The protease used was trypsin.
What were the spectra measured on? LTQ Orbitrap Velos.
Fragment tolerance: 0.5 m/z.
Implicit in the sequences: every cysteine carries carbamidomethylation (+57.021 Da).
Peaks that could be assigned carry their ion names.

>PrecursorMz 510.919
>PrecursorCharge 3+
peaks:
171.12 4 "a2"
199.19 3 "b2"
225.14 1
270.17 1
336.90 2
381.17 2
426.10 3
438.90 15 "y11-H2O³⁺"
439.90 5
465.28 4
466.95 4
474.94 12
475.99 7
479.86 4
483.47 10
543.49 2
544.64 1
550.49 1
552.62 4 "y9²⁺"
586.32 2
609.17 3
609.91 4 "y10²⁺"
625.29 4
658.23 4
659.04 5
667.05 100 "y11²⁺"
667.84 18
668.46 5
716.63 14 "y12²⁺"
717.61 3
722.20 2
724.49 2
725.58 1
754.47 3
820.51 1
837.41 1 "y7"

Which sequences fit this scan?
VVNDEHIGYLEDK
Confidence: high, 99%